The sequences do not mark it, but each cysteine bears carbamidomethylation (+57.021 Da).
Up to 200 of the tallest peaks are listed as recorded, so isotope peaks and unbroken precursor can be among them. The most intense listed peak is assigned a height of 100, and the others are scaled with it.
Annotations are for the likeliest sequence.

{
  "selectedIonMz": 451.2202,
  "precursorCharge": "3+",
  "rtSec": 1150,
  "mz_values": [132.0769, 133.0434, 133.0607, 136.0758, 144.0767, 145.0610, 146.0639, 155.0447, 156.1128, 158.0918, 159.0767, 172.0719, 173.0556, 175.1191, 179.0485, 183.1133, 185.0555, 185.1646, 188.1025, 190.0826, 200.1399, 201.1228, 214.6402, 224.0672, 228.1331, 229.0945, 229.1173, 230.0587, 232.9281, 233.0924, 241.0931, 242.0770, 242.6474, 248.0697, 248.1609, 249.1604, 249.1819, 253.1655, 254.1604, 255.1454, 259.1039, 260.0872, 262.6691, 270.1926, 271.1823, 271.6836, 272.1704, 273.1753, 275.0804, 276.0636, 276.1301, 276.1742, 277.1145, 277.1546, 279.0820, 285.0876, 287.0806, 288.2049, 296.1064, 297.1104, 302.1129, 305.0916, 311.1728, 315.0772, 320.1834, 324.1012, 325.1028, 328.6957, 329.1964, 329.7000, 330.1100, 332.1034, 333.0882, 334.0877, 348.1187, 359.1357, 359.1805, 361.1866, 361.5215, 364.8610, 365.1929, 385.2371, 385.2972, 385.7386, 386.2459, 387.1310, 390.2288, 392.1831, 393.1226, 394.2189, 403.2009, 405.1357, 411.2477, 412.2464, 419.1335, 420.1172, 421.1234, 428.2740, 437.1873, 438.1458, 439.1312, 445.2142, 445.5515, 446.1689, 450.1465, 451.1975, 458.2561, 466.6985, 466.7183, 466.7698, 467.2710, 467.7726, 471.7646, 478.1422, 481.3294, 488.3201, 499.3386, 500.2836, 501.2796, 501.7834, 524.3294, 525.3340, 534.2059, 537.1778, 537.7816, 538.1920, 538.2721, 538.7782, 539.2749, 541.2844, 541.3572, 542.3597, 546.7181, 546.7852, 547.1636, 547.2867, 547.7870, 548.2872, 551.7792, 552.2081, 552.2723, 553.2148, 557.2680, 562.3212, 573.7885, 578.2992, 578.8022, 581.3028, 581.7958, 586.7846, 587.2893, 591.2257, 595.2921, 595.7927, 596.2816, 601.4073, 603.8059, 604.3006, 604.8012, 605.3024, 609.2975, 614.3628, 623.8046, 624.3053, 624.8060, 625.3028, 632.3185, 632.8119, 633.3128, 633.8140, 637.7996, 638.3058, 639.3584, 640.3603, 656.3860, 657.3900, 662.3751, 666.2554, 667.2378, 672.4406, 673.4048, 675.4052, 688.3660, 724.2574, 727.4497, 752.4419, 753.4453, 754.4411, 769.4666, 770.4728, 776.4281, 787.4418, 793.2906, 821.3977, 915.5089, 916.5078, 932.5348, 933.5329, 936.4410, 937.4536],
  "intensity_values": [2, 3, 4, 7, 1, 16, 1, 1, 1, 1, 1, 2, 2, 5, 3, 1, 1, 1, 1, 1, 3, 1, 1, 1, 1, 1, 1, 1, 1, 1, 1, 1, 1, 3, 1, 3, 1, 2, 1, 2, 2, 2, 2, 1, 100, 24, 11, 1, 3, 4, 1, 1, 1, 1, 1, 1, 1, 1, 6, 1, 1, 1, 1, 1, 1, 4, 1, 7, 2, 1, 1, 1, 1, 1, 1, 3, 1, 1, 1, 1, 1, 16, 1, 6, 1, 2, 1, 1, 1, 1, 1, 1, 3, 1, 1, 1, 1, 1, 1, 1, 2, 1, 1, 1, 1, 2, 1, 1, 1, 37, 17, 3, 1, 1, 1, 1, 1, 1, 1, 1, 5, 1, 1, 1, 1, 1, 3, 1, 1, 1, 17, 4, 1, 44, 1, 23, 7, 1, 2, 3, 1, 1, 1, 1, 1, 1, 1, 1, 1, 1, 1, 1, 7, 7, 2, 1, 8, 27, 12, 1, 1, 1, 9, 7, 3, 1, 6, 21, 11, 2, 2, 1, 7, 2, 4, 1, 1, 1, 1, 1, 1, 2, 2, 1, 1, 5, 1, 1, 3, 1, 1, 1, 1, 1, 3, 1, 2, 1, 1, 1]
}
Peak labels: imm C(cam) = 133.04; imm Y = 136.08; b_2 = 145.06; b_2 isotope = 146.06; y_1-NH3 = 158.09; int(GN(+0.98)) = 173.06; y_1 = 175.12; int(LD-CO) = 201.12; y_3²⁺ = 214.64; int(LD) = 229.12; b_3-H2O = 242.08; int(N(+0.98)C-CO) = 248.07; int(YL-CO) = 249.16; y_2-H2O = 254.16; y_2-NH3 = 255.15; b_3 = 260.09; y_4-NH3²⁺ = 262.67; int(IR) = 270.19; y_4²⁺ = 271.18; y_4²⁺ isotope = 271.68; y_2 = 272.17; y_2 isotope = 273.18; int(N(+0.98)C) = 276.06; int(YL) = 277.15; int(CY-CO) = 296.11; int(CY-CO) isotope = 297.11; y_5-NH3²⁺ = 320.18; int(CY) = 324.10; int(CY) isotope = 325.10; y_5²⁺ = 328.70; y_5²⁺ isotope = 329.20; y_5²⁺ 2nd isotope = 329.70; int(GN(+0.98)C) = 333.09; y_8³⁺ = 364.86; y_8³⁺ isotope = 365.19; y_6²⁺ = 385.24; y_6²⁺ isotope = 385.74; int(YLD) = 392.18; y_9³⁺ = 403.20; y_3-NH3 = 411.25; b_4 = 420.12; y_3 = 428.27; int(CYL) = 437.19; int(N(+0.98)CY) = 439.13; parent-H2O³⁺ = 445.21; parent-H2O³⁺ isotope = 445.55; y_7-NH3²⁺ = 458.26; y_7²⁺ = 466.77; y_7²⁺ isotope = 467.27; y_7²⁺ 2nd isotope = 467.77; y_4-NH3 = 524.33; y_4-NH3 isotope = 525.33; y_8-H2O²⁺ = 537.78; y_8-NH3²⁺ = 538.27; y_8-NH3²⁺ isotope = 538.78; y_8-NH3²⁺ 2nd isotope = 539.27; y_4 = 541.36; y_4 isotope = 542.36; y_8²⁺ = 546.79; y_8²⁺ isotope = 547.29; y_8²⁺ 2nd isotope = 547.79; y_8²⁺ 3rd isotope = 548.29; y_9-H2O²⁺ = 595.29; y_9-H2O²⁺ isotope = 595.79; y_9²⁺ = 604.30; y_9²⁺ isotope = 604.80; y_9²⁺ 2nd isotope = 605.30; y_10-H2O²⁺ = 623.80; y_10-H2O²⁺ isotope = 624.31; y_10-H2O²⁺ 2nd isotope = 624.81; y_10-H2O²⁺ 3rd isotope = 625.30; y_10²⁺ = 632.81; y_10²⁺ isotope = 633.31; y_10²⁺ 2nd isotope = 633.81; y_5-NH3 = 639.36; y_5-NH3 isotope = 640.36; y_5 = 656.39; y_5 isotope = 657.39; y_6-NH3 = 752.44; y_6-NH3 isotope = 753.45; y_6 = 769.47; y_6 isotope = 770.47; b_7-H2O = 793.29; y_7-NH3 = 915.51; y_7-NH3 isotope = 916.51; y_7 = 932.53; y_7 isotope = 933.53
Proposed sequence: SGN(+0.98)CYLDIRPR (high, 99%)
Mods: deamidation on N3
Elemental formula: C56H90N18O19S
Monoisotopic mass: 1350.6350 Da
Error: +2.8 ppm
Backbone bonds with an ion: 10 of 10
Protein: Fibrillin-1 (FBN1, P35555)
Order not fixed by the main ion series: none

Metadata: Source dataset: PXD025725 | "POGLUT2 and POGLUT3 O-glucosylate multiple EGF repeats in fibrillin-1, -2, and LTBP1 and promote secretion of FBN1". The sample comes from Homo sapiens. Sample details: strain: HEK293T; material: recombinant protein purified from conditioned medium; genotype: wild type; protein: FBN1 C-terminal fragment. The digestion used trypsin. Tandem mass spectra were obtained on Q Exactive by means of HCD fragmentation.